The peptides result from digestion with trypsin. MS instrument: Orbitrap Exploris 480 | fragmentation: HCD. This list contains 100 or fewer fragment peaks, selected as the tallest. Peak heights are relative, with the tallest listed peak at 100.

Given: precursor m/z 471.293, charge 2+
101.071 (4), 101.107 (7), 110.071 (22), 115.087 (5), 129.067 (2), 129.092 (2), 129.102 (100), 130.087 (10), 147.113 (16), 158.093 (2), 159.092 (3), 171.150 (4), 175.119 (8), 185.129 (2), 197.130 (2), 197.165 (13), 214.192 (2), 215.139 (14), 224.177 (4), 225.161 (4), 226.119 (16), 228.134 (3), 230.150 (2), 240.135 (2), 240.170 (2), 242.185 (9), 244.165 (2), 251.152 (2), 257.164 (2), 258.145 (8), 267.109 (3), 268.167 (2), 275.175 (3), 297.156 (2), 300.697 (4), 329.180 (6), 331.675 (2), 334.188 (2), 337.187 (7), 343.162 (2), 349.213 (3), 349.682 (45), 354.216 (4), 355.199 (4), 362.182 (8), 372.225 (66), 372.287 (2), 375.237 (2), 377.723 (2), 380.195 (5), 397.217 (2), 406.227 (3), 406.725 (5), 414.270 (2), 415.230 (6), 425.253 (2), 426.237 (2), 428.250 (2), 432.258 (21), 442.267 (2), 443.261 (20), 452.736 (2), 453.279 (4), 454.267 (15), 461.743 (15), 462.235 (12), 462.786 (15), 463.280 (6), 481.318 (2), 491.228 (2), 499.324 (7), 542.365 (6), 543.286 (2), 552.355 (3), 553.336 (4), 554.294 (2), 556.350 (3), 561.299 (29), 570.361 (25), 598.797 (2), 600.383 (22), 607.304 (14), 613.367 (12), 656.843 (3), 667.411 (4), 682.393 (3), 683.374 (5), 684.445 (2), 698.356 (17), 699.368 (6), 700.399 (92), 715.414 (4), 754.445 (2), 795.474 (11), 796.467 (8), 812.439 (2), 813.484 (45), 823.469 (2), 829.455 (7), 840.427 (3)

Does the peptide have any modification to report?
None to report.

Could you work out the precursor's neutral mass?
Take the m/z, subtract 1.00728, multiply what remains by 2, and you get 940.571 Da.

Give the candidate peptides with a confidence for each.
KLSGIAPQK
Match confidence: 0.99

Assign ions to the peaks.
y1-H2O: 129.102
y7: 700.399
y3: 372.225
y8: 813.484
b6: 570.361
y4: 443.261
y1: 147.113
internal PQ: 226.119
y6: 613.367
b8: 795.474
y1-NH3: 130.087
b2: 242.185
y2-NH3: 258.145
b5: 499.324
a1: 101.107
internal SGIA: 329.180
a6: 542.365
y7-NH3: 683.374
b6-NH3: 553.336
Imm-Q: 101.071
b2-NH3: 225.161
b2-H2O: 224.177
y3-NH3: 355.199
y3-H2O: 354.216
b7: 667.411
y7-H2O: 682.393
y5: 556.350
b6-H2O: 552.355
y2: 275.175
y4-NH3: 426.237
a2: 214.192
y4-H2O: 425.253
internal APQ: 297.156
y2-H2O: 257.164
internal IA: 185.129
b5-H2O: 481.318

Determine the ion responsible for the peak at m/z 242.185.
Ion: b2. m/z: 242.185. Corresponds to the first 2 residues (KL), charge 1+.